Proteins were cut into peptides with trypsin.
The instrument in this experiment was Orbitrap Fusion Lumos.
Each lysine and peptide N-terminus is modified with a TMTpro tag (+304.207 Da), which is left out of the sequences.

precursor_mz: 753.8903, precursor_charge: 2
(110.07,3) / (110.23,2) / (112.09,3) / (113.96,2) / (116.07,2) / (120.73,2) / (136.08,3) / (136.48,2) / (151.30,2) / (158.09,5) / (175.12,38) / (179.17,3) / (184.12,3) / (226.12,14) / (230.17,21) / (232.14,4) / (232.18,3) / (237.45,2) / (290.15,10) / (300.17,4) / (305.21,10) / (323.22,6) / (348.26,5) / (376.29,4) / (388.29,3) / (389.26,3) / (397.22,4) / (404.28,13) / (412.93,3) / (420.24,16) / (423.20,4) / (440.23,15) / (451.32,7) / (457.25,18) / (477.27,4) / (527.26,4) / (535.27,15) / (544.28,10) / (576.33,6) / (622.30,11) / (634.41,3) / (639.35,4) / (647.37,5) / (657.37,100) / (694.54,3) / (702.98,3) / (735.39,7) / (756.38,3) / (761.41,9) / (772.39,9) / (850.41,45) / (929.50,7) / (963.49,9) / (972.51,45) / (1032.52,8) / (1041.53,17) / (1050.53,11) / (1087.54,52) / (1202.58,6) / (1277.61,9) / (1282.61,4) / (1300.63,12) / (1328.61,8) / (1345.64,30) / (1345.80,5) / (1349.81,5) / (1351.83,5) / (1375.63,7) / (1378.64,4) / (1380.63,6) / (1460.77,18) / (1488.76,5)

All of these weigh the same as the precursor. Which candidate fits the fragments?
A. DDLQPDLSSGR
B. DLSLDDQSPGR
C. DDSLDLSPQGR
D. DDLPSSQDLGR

It's C: DDSLDLSPQGR. Compare the matched b and y ions: 7 for A, 6 for B, 15 for C and 7 for D.

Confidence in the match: 99%
Explained peaks: 657.37: y6; 1087.54: y10; 972.51: y9; 850.41: b5; 175.12: y1; 457.25: y4; 420.24: b1; 440.23: y4-NH3; 535.27: b2; 226.12: int. PQ; 622.30: b3; 1050.53: b7; 305.21: cleaved tag; 544.28: y5; 963.49: b6; 772.39: y7; 1032.52: b7-H2O; 735.39: b4; 158.09: y1-NH3; 527.26: y5-NH3; 232.14: y2; 639.35: y6-H2O; 112.09: imm(R-NH3)